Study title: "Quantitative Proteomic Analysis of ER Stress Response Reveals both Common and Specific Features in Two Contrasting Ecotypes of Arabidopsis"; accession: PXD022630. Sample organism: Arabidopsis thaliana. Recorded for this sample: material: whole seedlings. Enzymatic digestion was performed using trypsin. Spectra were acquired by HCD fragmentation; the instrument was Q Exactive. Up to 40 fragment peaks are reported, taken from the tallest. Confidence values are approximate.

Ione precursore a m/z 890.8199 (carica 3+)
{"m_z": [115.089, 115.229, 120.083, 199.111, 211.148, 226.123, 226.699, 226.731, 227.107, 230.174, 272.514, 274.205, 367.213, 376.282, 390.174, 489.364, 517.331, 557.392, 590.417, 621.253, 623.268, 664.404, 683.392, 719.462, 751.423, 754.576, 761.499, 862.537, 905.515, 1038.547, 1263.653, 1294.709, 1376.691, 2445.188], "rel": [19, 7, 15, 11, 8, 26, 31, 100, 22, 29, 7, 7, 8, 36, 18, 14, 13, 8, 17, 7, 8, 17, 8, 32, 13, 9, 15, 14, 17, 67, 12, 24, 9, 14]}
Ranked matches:
* (tmt)-SSLFSATDPQIPEYWETLK(tmt) (99%)
PTMs: a TMT 6/10/11-plex tag on the N-terminus and a TMT 6/10/11-plex tag on K19; Chemical formula: C118[13C]8H190N24[15N]2O37; Monoisotopic mass: 2669.3994 Da; Matched intensity: 60%; Bonds covered: 11 of 18; Measured neutral mass: 2669.438 Da
Peak annotations:
imm. F: 120.083
int. PE-CO: 199.111
int. IP: 211.148
int. PQ: 226.123
int. PE: 227.107
tag ion: 230.174
y1: 376.282
int. PEY: 390.174
y2: 489.364
b3: 517.331
y3: 590.417
b4: 664.404
y4: 719.462
b5: 751.423
y5: 905.515
b8: 1038.547
b10: 1263.653
y8: 1294.709
b11: 1376.691